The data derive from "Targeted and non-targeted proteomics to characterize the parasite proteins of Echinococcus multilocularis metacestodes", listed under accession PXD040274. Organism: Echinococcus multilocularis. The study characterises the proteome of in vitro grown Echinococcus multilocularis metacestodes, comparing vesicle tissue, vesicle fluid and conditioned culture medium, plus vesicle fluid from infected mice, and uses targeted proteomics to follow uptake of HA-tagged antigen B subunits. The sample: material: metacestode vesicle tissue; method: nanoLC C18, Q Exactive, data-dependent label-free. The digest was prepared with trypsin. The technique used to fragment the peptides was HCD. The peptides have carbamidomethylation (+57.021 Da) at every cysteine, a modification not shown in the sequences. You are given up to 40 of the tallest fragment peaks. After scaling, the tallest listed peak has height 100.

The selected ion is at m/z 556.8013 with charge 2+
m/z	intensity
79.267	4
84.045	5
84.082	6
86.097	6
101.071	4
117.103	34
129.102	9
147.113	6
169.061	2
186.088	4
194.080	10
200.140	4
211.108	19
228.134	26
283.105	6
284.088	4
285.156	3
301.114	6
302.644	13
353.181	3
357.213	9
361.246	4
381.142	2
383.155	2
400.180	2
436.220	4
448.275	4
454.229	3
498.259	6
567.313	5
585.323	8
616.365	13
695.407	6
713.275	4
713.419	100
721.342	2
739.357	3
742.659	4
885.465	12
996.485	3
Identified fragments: 84.045 -> Q-NH3 immonium, 84.082 -> K-NH3 immonium, 86.097 -> L/I immonium, 101.071 -> Q immonium, 129.102 -> y1-H2O, 147.113 -> y1, 186.088 -> internal QG, 200.140 -> a2, 211.108 -> b2-NH3, 228.134 -> b2, 285.156 -> b3, 301.114 -> internal QGD, 353.181 -> internal PPAS, 357.213 -> y7++, 361.246 -> y3, 383.155 -> b4-NH3, 400.180 -> b4, 448.275 -> y4, 454.229 -> internal PPAST, 498.259 -> y10-H2O++, 567.313 -> internal PPASTL, 616.365 -> y6, 695.407 -> y7-H2O, 713.419 -> y7, 885.465 -> y9, 996.485 -> y10-NH3
Assignment: VQGDPPASTLK
Probability: 99%
Lower-ranked matches: none in contention
Mods: none | Calculated monoisotopic mass: 1111.5873 Da | Precursor error: +0.6 ppm | Protein match: Fatty acid amide hydrolase 1 (EmuJ_000743700, A0A068YC55) | Organism: Echinococcus multilocularis | Observed mass: 1111.588 Da | Order not shown by the fragments: V1-Q2, P6-A7, T9-L10